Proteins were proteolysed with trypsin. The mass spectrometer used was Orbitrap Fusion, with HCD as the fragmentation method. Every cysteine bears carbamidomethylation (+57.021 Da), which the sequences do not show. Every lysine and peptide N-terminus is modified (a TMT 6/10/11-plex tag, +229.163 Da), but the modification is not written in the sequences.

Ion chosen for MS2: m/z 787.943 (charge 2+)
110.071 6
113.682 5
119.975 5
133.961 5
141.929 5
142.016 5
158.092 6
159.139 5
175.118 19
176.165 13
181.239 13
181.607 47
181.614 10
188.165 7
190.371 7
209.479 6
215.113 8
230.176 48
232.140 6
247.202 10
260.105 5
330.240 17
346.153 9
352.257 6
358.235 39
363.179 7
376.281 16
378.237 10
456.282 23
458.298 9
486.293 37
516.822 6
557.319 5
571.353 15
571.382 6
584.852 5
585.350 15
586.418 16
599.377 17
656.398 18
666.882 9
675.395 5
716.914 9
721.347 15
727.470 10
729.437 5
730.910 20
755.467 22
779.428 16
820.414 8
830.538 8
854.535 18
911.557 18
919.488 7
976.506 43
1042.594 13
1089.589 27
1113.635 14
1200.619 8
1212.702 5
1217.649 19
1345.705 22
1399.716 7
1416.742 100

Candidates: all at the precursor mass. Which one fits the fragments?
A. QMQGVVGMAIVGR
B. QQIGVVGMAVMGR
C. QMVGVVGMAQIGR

Option B, QQIGVVGMAVMGR. Matching the b and y ions to the spectrum gives 4 for A, 19 for B and 4 for C.

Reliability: 99%
Peaks accounted for:
175.118 y1
232.140 y2
363.179 y3
721.347 y7
820.414 y8
919.488 y9
976.506 y10
1089.589 y11
1217.649 y12
358.235 b1
486.293 b2
599.377 b3
656.398 b4
755.467 b5
854.535 b6
911.557 b7
1042.594 b8
1113.635 b9
1212.702 b10
158.092 y1-NH3
215.113 y2-NH3
346.153 y3-NH3
1200.619 y12-NH3
330.240 a1
458.298 a2
571.382 a3
727.470 a5
779.428 parent-NH3(2+)
260.105 int. GMA